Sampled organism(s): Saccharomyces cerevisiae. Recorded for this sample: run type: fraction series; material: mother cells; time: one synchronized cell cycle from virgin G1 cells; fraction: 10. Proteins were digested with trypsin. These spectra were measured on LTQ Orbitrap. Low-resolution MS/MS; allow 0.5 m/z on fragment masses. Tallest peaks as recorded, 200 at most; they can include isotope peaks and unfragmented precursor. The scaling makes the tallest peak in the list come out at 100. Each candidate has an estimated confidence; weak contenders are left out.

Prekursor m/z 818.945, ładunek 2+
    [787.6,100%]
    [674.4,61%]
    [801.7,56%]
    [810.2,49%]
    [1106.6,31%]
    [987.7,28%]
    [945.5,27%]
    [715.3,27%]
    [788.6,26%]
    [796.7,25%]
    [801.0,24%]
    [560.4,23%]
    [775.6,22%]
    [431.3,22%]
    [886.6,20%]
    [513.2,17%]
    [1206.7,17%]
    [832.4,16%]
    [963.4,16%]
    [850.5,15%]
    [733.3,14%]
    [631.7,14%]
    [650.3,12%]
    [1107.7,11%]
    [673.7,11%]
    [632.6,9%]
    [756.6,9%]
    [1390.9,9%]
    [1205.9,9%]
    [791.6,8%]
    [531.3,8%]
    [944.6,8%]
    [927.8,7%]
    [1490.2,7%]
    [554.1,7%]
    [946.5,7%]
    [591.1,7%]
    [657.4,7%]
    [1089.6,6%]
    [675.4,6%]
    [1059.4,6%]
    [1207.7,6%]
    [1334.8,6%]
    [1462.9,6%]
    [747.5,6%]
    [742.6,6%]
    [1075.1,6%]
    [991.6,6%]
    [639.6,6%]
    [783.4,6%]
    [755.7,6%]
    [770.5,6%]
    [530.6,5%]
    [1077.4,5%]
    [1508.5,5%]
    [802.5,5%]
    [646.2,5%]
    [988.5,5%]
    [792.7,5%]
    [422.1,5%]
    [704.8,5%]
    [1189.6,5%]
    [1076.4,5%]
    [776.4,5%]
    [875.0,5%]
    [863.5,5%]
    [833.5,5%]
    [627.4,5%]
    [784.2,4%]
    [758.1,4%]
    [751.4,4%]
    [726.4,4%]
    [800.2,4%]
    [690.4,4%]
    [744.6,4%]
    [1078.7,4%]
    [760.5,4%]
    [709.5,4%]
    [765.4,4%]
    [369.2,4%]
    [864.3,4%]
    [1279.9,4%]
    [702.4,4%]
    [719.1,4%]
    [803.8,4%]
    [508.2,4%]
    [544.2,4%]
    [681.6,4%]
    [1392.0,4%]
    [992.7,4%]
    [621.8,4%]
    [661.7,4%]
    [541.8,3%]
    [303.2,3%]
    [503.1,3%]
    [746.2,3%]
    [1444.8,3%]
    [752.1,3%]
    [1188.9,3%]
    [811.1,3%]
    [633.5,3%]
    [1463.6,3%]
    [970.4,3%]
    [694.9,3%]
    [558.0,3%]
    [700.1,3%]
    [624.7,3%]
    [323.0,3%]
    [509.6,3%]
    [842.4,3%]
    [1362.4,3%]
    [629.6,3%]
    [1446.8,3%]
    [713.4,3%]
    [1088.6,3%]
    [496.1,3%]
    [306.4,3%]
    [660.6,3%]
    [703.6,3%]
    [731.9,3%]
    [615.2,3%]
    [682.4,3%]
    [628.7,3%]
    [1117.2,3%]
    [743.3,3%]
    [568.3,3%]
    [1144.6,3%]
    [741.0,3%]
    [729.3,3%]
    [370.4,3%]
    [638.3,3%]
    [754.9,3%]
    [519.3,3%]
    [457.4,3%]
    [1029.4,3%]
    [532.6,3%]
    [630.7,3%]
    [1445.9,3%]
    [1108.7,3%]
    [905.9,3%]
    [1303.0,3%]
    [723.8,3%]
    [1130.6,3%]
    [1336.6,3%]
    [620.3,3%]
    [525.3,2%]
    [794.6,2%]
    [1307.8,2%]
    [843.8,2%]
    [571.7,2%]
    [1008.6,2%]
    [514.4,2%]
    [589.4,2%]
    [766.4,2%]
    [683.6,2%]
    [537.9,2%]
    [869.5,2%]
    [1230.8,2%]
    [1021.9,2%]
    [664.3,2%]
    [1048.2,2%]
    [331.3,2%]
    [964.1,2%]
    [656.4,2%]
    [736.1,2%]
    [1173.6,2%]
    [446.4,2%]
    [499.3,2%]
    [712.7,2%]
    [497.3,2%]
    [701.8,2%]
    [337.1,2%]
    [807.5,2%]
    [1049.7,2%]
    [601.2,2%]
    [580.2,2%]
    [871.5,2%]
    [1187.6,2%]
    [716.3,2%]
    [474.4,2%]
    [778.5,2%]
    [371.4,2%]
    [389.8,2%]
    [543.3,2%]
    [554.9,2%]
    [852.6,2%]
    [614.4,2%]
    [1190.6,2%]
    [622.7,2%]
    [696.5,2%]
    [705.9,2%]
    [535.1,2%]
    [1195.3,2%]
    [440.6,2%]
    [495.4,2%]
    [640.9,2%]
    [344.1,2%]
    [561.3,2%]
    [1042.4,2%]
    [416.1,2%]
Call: K[+4.0251]QQGGGIR[+6.0201]QSGM[+15.9949]MAR[+6.0201]
Certainty: very weak
Lower-ranked matches: M[+15.9949]VHFIFIALRSMR, very weak; K[+4.0251]QQGGGIR[+6.0201]QSGMM[+15.9949]AR[+6.0201], very weak
Measured neutral mass: 1635.875 Da
Ions assigned (first sequence):
- 446.4: b4
- 543.3: b6-NH3
- 560.4: b6
- 561.3: b6 iso1
- 674.4: y6
- 675.4: y6 iso1
- 810.2: prec-H2O^2+
- 1107.7: b11
- 1108.7: b11 iso1